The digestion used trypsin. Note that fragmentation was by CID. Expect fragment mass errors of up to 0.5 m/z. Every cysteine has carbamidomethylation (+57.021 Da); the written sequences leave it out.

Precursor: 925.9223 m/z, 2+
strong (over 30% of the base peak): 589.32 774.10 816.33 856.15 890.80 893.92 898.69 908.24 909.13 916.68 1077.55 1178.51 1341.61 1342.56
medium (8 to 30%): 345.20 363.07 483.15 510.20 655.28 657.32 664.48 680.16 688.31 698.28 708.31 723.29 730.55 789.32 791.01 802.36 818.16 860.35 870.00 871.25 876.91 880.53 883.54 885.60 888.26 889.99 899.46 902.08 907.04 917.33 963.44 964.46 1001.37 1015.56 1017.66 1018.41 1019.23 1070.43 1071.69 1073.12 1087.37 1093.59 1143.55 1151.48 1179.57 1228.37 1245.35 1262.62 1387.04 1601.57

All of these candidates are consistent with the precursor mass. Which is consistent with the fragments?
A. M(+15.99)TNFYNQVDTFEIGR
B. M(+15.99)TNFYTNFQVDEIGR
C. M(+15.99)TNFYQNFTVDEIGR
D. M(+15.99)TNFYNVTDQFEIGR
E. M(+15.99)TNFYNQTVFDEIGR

Best fit: B
b and y ions matched in the spectrum: 7 for A, 14 for B, 10 for C, 8 for D and 8 for E.

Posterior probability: 0.99
Annotated peaks:
y3	345.20
y5	589.32
y6	688.31
y7	816.33
y8	963.44
y9	1077.55
y10	1178.51
y11	1341.61
b3	363.07
b4	510.20
b6	774.10
b7	888.26
b10	1262.62
b5-18	655.28
b8-17	1018.41
b13-18	1601.57
a7	860.35
prec-18^2	916.68
y10 isotope	1179.57
y11 isotope	1342.56